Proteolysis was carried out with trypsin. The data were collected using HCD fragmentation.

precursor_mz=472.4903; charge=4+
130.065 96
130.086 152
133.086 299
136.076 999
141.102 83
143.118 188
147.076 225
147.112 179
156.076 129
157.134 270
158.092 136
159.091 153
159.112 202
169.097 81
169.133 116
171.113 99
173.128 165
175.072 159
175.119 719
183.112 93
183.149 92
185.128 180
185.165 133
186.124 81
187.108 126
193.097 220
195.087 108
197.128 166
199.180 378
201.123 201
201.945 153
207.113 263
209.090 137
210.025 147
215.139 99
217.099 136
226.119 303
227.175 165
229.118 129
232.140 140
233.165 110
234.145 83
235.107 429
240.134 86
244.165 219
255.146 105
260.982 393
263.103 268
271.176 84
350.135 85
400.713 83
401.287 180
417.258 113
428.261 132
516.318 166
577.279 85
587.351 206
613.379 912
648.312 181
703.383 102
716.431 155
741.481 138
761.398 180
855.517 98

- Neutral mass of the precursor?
  Evaluating 4 × (m/z − 1.00728) gives 1885.932 Da.

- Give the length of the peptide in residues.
  16 residues.

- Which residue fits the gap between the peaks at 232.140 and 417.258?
  Here the gap is 185.118, a match for lysine (K) with carbamidomethylation with its residue mass of 185.116.

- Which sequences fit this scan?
  SSFDFIDGYNKPVK(cam)GR
Assignment confidence: probable

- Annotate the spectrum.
  y(1) (175.119), y(2) (232.140), y(3) (417.258), y(5) (613.379), y(6) (741.481), y(7) (855.517), y(7) 2+ (428.261), b(2) (175.072), y(1)-NH3 (158.092), a(2) (147.076), int SFD (350.135), immonium Y (136.076)

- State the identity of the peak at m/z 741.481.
  The peak at m/z 741.481 is assigned to y(6), which represents the last 6 residues (KPVKGR), charge 1+.

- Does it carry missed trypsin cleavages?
  No, none.